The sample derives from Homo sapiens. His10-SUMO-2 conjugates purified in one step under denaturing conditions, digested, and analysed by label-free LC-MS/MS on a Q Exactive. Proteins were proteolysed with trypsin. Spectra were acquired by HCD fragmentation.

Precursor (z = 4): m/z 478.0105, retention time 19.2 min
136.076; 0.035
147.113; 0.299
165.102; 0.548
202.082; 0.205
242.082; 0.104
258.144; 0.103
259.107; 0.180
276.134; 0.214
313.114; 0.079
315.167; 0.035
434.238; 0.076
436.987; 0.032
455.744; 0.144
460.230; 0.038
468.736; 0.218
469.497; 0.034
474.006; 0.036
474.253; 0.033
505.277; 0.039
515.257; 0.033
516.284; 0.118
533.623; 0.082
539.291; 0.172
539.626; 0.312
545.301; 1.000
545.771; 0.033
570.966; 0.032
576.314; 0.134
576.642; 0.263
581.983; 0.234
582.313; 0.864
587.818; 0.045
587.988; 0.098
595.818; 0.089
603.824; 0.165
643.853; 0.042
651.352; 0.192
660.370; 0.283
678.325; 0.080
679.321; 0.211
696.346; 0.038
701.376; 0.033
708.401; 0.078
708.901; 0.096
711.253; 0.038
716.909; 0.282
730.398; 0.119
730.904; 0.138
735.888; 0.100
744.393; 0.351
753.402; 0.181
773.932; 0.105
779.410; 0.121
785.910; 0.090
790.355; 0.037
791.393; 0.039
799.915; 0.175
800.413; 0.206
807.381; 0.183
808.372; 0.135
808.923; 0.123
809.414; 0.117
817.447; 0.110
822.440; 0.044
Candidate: FQSNLIVHRRSHTGEK
Confidence in the match: 99%
Mods: none
Formula: C82H133N29O24
Calculated monoisotopic mass: 1908.0078 Da
Precursor mass error: +2.7 ppm
Intensity explained: 36%
Backbone bonds with an ion: 8 of 15
Species: Homo sapiens
Precursor neutral mass: 1908.013 Da
Peak annotations: y1 (147.11), y2-H2O (258.14), b2-NH3 (259.11), b2 (276.13), y3-H2O (315.17), y13³⁺ (516.28), b14³⁺ (545.30), y9-NH3²⁺ (545.77), y15³⁺ (587.99), y10²⁺ (603.82), y11-H2O²⁺ (651.35), y11²⁺ (660.37), y12-NH3²⁺ (708.40), y12-NH3²⁺ iso1 (708.90), y12²⁺ (716.91), y13²⁺ (773.93), b14-NH3²⁺ (808.92), b14²⁺ (817.45)